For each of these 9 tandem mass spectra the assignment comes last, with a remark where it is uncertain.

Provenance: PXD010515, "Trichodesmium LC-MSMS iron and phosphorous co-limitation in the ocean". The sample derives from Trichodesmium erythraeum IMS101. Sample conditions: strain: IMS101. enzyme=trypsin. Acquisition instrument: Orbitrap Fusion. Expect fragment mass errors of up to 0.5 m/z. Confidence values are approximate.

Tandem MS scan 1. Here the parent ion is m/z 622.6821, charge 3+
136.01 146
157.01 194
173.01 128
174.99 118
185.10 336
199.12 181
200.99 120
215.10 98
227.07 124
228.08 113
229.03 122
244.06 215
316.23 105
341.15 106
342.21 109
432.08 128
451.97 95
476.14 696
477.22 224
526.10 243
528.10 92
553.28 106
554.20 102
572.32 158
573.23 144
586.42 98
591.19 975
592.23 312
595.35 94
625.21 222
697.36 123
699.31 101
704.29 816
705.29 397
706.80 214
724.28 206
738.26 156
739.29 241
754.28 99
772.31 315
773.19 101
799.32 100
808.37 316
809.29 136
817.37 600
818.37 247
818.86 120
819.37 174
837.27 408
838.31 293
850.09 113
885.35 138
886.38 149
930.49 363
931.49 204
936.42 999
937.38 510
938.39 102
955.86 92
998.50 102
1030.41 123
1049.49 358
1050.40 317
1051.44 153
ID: no peptide assigned
Measured neutral mass: 1865.024 Da

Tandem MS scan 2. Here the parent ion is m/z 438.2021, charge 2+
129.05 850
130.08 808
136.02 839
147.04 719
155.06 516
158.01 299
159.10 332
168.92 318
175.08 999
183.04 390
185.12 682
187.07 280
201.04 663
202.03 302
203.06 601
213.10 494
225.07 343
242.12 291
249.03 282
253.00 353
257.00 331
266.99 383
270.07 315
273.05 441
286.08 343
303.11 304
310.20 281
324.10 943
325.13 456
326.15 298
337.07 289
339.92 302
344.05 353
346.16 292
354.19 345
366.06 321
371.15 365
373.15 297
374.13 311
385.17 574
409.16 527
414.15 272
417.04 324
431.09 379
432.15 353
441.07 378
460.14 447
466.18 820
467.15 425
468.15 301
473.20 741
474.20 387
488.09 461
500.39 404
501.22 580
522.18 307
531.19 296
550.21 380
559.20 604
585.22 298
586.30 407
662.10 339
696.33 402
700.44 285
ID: no peptide assigned
Measured neutral mass: 874.390 Da

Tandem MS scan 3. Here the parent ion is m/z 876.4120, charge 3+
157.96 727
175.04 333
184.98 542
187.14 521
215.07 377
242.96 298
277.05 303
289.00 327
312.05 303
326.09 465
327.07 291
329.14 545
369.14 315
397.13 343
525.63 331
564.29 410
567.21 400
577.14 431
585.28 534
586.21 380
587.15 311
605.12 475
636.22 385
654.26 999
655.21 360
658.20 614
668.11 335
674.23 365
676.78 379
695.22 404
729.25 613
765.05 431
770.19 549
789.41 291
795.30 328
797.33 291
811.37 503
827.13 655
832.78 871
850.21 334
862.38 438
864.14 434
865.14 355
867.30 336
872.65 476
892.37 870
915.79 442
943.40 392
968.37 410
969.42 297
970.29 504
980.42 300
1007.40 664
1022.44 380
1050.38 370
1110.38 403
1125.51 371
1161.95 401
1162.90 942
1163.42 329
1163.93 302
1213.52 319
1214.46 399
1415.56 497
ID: no reliable match
Measured neutral mass: 2626.214 Da

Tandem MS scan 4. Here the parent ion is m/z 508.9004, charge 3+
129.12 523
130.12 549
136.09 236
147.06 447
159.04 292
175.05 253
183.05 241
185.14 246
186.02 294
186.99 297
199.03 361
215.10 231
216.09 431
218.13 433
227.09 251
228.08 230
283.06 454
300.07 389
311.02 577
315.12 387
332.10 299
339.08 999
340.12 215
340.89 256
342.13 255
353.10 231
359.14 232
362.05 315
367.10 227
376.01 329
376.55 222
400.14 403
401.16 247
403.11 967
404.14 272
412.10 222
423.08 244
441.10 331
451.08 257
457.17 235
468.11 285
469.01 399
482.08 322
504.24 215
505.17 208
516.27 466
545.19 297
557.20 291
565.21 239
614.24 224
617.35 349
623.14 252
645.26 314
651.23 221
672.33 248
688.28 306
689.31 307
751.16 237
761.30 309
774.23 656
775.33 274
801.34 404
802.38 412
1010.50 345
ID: not identified
Measured neutral mass: 1523.679 Da

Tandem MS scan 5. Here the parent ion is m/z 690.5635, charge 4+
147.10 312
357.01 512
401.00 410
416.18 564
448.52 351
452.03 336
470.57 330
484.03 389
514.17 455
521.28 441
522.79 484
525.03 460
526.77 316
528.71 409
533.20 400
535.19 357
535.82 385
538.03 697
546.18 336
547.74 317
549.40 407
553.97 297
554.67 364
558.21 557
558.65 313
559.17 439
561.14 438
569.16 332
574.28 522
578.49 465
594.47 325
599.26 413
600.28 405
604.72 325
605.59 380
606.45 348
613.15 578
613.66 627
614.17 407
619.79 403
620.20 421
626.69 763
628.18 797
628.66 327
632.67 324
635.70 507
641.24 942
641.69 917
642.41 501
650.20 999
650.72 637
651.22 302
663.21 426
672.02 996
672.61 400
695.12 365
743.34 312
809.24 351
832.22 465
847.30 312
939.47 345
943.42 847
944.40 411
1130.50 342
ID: no reliable match
Measured neutral mass: 2758.225 Da

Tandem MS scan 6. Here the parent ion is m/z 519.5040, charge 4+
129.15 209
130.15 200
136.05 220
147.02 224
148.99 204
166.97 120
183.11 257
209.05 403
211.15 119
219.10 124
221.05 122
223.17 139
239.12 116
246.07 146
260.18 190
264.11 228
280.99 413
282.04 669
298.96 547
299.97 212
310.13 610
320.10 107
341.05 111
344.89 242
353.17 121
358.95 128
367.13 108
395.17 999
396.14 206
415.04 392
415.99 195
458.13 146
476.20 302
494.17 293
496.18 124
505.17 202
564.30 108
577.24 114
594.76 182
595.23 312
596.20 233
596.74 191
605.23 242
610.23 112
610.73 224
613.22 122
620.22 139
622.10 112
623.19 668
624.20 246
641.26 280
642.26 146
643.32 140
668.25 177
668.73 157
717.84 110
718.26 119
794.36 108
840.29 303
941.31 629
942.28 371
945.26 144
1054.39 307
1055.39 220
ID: no reliable match
Measured neutral mass: 2073.987 Da

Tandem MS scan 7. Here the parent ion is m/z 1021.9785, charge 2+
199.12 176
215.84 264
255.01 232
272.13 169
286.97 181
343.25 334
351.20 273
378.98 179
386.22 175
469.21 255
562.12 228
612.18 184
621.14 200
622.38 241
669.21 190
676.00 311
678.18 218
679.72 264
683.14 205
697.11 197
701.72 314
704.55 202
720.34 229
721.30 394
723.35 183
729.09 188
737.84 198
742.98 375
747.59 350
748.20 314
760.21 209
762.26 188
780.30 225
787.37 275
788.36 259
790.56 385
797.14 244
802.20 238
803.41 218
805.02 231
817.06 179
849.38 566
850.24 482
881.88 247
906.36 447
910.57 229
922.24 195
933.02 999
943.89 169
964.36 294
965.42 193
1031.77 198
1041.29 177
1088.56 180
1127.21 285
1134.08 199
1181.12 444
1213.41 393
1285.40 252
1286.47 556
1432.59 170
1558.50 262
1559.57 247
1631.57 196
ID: unknown
Measured neutral mass: 2041.942 Da

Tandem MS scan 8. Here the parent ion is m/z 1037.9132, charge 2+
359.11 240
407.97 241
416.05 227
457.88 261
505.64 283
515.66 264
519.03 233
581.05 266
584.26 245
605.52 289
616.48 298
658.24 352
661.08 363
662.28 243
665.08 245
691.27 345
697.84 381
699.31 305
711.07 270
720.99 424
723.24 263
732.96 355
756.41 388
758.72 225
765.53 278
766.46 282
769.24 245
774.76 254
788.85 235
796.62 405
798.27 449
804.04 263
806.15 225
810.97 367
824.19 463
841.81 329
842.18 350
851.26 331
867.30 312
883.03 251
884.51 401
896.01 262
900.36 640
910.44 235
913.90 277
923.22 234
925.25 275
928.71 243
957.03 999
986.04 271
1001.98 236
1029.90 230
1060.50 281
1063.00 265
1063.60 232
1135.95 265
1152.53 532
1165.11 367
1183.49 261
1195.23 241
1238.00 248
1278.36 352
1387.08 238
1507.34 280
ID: unknown
Measured neutral mass: 2073.812 Da

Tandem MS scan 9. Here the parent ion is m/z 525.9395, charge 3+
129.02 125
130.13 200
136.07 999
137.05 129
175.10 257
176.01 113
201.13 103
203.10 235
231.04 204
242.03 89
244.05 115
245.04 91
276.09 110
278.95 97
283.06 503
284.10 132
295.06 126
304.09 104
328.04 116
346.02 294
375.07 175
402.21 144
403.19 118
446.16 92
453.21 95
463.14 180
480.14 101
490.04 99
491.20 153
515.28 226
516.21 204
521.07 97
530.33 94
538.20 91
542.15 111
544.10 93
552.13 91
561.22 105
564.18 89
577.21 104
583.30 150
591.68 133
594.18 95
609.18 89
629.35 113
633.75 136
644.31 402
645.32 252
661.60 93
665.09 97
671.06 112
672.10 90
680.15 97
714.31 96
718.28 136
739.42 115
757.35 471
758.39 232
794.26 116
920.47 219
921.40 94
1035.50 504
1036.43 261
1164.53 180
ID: YFTEDYLEIVKR (confident, 99%)
Monoisotopic mass: 1574.7981 Da | Measured neutral mass: 1574.797 Da
Assignments: 175.10 -> y1, 402.21 -> y3, 515.28 -> y4, 644.31 -> y5, 757.35 -> y6, 920.47 -> y7, 1035.50 -> y8, 1164.53 -> y9, 633.75 -> y10(2+), 739.42 -> y6-H2O, 283.06 -> a2, 136.07 -> Y immonium, 758.39 -> y6 iso1, 921.40 -> y7 iso1, 1036.43 -> y8 iso1